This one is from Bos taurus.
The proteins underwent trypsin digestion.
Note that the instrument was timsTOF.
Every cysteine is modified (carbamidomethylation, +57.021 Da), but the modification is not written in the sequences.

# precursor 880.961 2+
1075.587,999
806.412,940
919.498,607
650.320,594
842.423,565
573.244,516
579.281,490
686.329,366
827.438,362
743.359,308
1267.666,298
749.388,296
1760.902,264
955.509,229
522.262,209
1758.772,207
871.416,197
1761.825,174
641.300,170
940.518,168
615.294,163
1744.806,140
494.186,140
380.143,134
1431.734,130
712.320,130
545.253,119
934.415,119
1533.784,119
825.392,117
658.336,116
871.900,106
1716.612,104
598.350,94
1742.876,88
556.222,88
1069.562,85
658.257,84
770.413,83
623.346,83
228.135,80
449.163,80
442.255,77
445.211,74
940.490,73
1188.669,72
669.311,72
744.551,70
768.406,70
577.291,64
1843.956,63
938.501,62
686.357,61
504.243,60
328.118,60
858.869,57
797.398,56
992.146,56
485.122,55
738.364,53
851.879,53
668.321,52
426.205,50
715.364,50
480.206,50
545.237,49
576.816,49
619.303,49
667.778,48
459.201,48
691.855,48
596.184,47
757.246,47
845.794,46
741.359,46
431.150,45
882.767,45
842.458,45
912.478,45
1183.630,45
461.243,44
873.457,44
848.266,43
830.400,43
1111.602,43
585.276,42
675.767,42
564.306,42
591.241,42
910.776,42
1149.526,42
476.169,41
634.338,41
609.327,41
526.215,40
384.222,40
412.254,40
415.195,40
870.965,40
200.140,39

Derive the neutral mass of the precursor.
1759.907 Da, where the mass equals 2 times (m/z − 1.00728).

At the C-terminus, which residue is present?
Residue: arginine (R).

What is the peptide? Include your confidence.
NITDELGVLGVAGPYSR (confidence 99%)

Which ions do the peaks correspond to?
522.262 → y4
579.281 → y5
650.320 → y6
749.388 → y7
806.412 → y8
919.498 → y9
1075.587 → y11
1188.669 → y12
1533.784 → y15
228.135 → b2
573.244 → b5
686.329 → b6
743.359 → b7
842.423 → b8
955.509 → b9
1111.602 → b11
426.205 → b4-H2O
556.222 → b5-NH3
668.321 → b6-H2O
669.311 → b6-NH3
825.392 → b8-NH3
938.501 → b9-NH3
200.140 → a2
545.253 → a5
658.336 → a6
715.364 → a7
1760.902 → precursor
Likely also present: YDTNPTELGFTSFIR, charge 2, m/z 880.93; its peaks: b3 380.143, b4 494.186, b5 591.241, y5 623.346, y6 770.413, y7 827.438, b8 934.415, y8 940.518, y9 1069.562, y11 1267.666